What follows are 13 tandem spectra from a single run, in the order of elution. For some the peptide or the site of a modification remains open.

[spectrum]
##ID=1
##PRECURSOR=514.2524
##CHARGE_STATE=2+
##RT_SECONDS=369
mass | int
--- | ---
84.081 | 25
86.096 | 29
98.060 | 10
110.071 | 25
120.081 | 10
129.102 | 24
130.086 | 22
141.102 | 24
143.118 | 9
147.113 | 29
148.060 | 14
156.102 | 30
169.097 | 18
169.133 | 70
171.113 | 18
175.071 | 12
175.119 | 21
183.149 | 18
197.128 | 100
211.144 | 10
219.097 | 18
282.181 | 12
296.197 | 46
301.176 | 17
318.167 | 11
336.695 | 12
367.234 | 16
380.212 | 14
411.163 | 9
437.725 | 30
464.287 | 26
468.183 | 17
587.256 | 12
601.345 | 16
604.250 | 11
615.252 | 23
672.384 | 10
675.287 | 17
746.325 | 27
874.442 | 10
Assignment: APLAAGC(+57.02)PDR
Certainty: 99%
Lower-ranked matches: none in contention
Assigned peaks: imm(L/I) (86.096), a2+ (141.102), b2+ (169.097), y1+ (175.119), b3+ (282.181), y5+ (604.250), y6+ (675.287), y7+ (746.325)

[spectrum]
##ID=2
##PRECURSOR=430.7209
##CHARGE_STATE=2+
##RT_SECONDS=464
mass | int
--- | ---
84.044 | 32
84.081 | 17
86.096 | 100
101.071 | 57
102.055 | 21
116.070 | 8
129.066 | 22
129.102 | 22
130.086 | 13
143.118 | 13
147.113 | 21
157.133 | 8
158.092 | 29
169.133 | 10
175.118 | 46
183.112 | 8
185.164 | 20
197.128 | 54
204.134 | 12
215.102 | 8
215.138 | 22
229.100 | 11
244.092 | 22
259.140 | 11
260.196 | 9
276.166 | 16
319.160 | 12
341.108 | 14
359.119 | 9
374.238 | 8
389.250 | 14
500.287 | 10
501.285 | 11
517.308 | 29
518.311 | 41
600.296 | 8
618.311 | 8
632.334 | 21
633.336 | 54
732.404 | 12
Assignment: ELEDNLK
Certainty: 70%
Lower-ranked matches: none in contention
Assigned peaks: imm(E-H2O) (84.044), imm(K-NH3) (84.081), imm(L/I) (86.096), a1+ (102.055), y1-H2O+ (129.102), y1-NH3+ (130.086), y1+ (147.113), a2+ (215.138), y2+ (260.196), int. EDN-H2O (341.108), int. EDN (359.119), y3+ (374.238), y5-H2O+ (600.296), y5+ (618.311)

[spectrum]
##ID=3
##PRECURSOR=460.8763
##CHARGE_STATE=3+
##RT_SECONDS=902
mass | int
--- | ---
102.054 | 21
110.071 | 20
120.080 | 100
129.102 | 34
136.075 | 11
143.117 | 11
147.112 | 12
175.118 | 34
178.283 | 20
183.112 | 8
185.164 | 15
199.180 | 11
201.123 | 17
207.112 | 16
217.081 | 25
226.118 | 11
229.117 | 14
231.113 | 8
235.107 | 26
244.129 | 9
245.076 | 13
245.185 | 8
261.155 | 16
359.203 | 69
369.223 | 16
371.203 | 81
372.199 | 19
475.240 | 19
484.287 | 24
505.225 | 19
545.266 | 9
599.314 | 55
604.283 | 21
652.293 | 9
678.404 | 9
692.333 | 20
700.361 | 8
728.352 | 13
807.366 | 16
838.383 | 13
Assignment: QEDGISFEYHR
Certainty: 65%
Lower-ranked matches: none in contention
Assigned peaks: imm(E) (102.054), imm(H) (110.071), imm(F) (120.080), imm(Y) (136.075), y1+ (175.118), y3+ (475.240), y4+ (604.283), y6+ (838.383)

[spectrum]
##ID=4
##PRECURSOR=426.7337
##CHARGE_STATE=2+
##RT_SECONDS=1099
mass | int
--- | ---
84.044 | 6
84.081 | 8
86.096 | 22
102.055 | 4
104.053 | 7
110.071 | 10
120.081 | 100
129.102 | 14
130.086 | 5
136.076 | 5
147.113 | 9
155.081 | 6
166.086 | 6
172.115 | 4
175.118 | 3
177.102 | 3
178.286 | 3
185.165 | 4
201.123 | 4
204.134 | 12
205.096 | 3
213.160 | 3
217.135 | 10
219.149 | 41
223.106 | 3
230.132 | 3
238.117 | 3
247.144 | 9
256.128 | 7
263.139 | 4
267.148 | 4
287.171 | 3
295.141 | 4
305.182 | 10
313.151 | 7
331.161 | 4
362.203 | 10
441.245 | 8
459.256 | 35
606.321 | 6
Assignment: VFFPGTGK
Certainty: 99%
Lower-ranked matches: none in contention
Assigned peaks: imm(K-NH3) (84.081), imm(F) (120.081), y1-H2O+ (129.102), y1-NH3+ (130.086), y1+ (147.113), int. PG (155.081), y2+ (204.134), a2+ (219.149), y5++ (230.132), int. PGT-H2O (238.117), b2+ (247.144), int. PGT (256.128), y3-H2O+ (287.171), y3+ (305.182), int. PGTG (313.151), y4+ (362.203), y5-H2O+ (441.245), y5+ (459.256), y6+ (606.321)

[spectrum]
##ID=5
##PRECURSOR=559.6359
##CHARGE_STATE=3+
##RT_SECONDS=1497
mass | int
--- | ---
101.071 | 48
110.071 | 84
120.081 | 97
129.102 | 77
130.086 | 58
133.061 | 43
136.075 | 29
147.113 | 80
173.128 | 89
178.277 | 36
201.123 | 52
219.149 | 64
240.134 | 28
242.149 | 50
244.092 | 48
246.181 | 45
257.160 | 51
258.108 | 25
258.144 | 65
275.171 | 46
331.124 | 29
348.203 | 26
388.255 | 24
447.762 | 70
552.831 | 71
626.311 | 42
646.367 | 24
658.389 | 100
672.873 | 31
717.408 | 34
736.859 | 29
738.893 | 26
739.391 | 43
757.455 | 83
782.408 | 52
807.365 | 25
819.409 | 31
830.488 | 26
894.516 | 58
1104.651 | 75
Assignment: LSDQEPLHVAQALQK
Certainty: 99%
Lower-ranked matches: none in contention
Assigned peaks: imm(Q) (101.071), imm(H) (110.071), y1-H2O+ (129.102), y1-NH3+ (130.086), y1+ (147.113), a2+ (173.128), b2+ (201.123), int. LQ (242.149), int. DQ (244.092), y2-H2O+ (257.160), int. QE (258.108), y2-NH3+ (258.144), y2+ (275.171), int. SDQ (331.124), int. PLH (348.203), y3+ (388.255), y8++ (447.762), y10++ (552.831), int. PLHVAQ (646.367), y6+ (658.389), y12-NH3++ (672.873), y13++ (738.893), y13++ 13C (739.391), y7+ (757.455), y14++ (782.408), y8+ (894.516), y10+ (1104.651)

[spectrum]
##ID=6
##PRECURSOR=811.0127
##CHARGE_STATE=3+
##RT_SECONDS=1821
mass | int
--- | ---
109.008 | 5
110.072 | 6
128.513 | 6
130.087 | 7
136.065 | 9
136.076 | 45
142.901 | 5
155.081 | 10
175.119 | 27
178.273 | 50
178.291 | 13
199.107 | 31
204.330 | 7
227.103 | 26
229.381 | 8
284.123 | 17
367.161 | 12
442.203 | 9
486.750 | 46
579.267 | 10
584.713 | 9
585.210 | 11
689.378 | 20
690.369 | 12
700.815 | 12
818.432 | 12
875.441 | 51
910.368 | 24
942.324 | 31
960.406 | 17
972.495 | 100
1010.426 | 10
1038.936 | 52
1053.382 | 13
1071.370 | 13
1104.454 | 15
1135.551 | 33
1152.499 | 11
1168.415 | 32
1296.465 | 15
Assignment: GAPEGTVC(+57.02)GSDGADYPGEC(+57.02)QLLR plus a sodium ion in place of a proton (+21.982 Da), site not determined
Certainty: 40%
Lower-ranked matches: none in contention
Assigned peaks: imm(Y) (136.076), int. PG (155.081), y1+ (175.119), int. PE-CO (199.107), int. PE (227.103), int. PEG (284.123), y8++ (486.750), y5+ (689.378), y12++ (700.815), y6+ (818.432), y7+ (875.441), y16++ (910.368), y8+ (972.495), y18++ (1010.426), y19++ (1038.936), y9+ (1135.551), b14+ (1296.465)

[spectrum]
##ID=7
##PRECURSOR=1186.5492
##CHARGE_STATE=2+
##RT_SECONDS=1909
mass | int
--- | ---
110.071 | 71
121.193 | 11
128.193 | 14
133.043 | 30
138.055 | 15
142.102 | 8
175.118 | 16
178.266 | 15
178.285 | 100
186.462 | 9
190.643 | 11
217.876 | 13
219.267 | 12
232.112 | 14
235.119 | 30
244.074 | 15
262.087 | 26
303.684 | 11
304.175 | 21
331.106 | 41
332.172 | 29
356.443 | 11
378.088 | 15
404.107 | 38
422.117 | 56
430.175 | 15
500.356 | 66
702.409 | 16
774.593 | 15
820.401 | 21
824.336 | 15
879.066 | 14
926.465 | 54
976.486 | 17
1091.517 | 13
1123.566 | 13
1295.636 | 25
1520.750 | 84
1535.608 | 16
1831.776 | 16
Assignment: C(+57.02)TC(+57.02)VPPHPQTAFC(+57.02)NSDLVIR
Certainty: 99%
Lower-ranked matches: none in contention
Assigned peaks: imm(H) (110.071), a1+ (133.043), y1+ (175.118), int. PH (235.119), b2-H2O+ (244.074), b2+ (262.087), int. PPH (332.172), b3-H2O+ (404.107), b3+ (422.117), y4+ (500.356), y6+ (702.409), y14-H2O++ (820.401), y16++ (926.465), y8+ (976.486), y9+ (1123.566), y11+ (1295.636), y13+ (1520.750)

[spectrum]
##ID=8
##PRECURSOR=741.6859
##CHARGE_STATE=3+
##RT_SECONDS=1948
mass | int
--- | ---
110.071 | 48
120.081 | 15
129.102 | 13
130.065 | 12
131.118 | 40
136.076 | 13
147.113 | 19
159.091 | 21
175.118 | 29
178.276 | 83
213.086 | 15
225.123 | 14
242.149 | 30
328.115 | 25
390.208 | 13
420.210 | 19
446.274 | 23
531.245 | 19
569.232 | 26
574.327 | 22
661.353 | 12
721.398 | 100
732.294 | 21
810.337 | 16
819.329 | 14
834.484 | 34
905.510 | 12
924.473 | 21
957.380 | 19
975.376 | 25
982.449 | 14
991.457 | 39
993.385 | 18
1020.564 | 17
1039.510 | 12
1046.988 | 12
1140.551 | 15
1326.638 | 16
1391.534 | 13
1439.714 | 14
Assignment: LQSGTHC(+57.02)LWTDQLLQGSEK with a sodium ion in place of a proton (+21.982 Da); the site is not settled
Certainty: 40%
Lower-ranked matches: none in contention
Assigned peaks: imm(H) (110.071), y1-H2O+ (129.102), y1+ (147.113), imm(W) (159.091), b2-NH3+ (225.123), b2+ (242.149), y4+ (420.210), y5-NH3+ (531.245), y6+ (661.353), y17-H2O++ (982.449), y17++ (991.457), y9+ (1039.510), y10+ (1140.551), y11+ (1326.638), y12+ (1439.714)

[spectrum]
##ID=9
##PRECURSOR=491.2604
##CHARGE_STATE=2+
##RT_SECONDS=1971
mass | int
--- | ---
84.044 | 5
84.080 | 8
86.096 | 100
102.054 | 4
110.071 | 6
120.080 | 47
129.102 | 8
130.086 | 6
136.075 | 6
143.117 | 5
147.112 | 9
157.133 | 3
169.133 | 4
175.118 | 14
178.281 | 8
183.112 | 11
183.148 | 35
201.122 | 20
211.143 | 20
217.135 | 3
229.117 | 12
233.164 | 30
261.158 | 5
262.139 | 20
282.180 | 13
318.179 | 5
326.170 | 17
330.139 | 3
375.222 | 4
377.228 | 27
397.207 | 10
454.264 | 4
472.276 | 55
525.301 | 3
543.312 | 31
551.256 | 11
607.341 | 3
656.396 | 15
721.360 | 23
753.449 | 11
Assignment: FIGIGFGDR
Certainty: 45%
Lower-ranked matches: none in contention
Assigned peaks: imm(L/I) (86.096), imm(F) (120.080), y1+ (175.118), a2+ (233.164), b2+ (261.158), b3+ (318.179), y3-NH3+ (330.139), y5+ (551.256), y7+ (721.360)

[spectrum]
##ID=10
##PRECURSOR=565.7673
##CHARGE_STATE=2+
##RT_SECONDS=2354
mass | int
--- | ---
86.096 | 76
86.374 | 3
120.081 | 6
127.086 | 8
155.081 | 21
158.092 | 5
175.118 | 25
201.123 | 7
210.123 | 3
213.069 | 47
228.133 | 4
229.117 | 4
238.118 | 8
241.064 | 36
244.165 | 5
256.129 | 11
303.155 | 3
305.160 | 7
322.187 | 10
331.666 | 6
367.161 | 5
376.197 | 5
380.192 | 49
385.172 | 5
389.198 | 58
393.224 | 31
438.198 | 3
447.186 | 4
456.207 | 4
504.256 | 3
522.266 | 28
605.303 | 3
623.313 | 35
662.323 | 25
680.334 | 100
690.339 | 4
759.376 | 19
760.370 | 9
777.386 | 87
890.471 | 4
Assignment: C(+39.99)PLPGTEAFR
Certainty: 75%
Lower-ranked matches: none in contention
Assigned peaks: imm(L/I) (86.096), imm(F) (120.081), int. PG-CO (127.086), int. PG (155.081), y1-NH3+ (158.092), y1+ (175.118), a2+ (213.069), int. PGT-H2O (238.118), b2+ (241.064), int. PGT (256.129), y5-H2O++ (303.155), y2-NH3+ (305.160), y2+ (322.187), y6-H2O++ (331.666), y3-NH3+ (376.197), y7-H2O++ (380.192), int. PGTE (385.172), y7++ (389.198), y3+ (393.224), int. PGTEA (456.207), y4-H2O+ (504.256), y4+ (522.266), y5-H2O+ (605.303), y5+ (623.313), y6-H2O+ (662.323), y6+ (680.334), y7-H2O+ (759.376), y7+ (777.386), y8+ (890.471)

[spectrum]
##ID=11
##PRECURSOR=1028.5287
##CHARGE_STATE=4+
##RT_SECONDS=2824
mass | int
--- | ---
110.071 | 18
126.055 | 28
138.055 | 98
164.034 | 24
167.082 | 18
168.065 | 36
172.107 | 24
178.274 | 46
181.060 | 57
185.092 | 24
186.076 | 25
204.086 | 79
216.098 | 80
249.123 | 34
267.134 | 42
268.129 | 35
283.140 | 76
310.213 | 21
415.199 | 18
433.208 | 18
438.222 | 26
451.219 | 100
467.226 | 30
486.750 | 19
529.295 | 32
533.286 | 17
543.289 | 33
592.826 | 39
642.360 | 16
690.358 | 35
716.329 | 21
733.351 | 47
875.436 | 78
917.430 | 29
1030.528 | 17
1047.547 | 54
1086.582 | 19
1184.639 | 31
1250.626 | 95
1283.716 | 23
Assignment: WVEM(+15.99)HVKEAGLFGLVNNAGVAGIIGPTPWLTRDDFQR via the M+1 peak
Certainty: 50%
Lower-ranked matches: none in contention
Assigned peaks: imm(H) (110.071), y4++ (283.140), b3+ (415.199), b19+++ (690.358)

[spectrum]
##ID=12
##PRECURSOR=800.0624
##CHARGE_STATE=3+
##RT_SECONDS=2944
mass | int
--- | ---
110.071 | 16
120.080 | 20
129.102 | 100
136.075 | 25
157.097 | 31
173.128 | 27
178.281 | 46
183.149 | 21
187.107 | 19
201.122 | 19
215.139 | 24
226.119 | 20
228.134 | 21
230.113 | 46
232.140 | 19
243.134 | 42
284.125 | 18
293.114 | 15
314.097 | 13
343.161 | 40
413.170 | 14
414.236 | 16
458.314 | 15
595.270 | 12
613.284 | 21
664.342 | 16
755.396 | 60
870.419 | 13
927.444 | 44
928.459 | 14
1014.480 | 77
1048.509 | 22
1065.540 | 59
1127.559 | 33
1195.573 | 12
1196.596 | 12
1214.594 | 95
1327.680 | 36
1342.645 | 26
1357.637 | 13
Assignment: KPSMPNVSNDLSQKLYATM(+15.99)EK via the M+1 peak
Certainty: 80%
Lower-ranked matches: none in contention
Assigned peaks: y1-H2O+ (129.102), imm(Y) (136.075), b3++ (157.097), y5+ (595.270), y11++ (664.342), b17-H2O++ (928.459), y9+ (1127.559), y10-H2O+ (1196.596), y10+ (1214.594), y11+ (1327.680)

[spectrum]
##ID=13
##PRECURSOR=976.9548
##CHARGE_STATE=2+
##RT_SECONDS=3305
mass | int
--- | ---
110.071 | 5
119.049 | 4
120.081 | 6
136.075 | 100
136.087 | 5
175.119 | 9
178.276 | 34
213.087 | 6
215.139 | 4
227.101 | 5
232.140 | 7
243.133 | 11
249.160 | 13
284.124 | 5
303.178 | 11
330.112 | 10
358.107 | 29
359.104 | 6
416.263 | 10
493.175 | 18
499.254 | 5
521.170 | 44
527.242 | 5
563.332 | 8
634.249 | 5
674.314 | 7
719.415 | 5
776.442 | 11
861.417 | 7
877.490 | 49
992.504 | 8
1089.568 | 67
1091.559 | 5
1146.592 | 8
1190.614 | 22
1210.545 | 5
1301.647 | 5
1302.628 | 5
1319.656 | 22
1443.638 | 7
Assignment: C(+39.99)DVYIETPDTGGVFIAGR
Certainty: 70%
Lower-ranked matches: none in contention
Assigned peaks: imm(F) (120.081), imm(Y) (136.075), y1+ (175.119), int. PD (213.087), int. IE-CO (215.139), y2+ (232.140), int. IE (243.133), y3+ (303.178), a3+ (330.112), b3+ (358.107), y4+ (416.263), a4+ (493.175), b4+ (521.170), int. PDTGGV (527.242), y5+ (563.332), b5+ (634.249), y7+ (719.415), y8+ (776.442), y9+ (877.490), y10+ (992.504), y11+ (1089.568), y12+ (1190.614), y13-H2O+ (1301.647), y13-NH3+ (1302.628), y13+ (1319.656)

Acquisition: The analysed material came from Homo sapiens. The study asks how leader and follower cell subpopulations, isolated from a collectively invading cancer cell population by image-guided selection (SaGA), communicate during cooperative invasion. Conditioned media from the two subpopulations were compared by label-free proteomics to define differences in their secreted proteins. Sample details: material: conditioned medium; strain: follower subpopulation. Proteins were digested with trypsin. Fragmentation by HCD; spectra measured on Thermo Orbitrap Fusion Lumos Tribrid.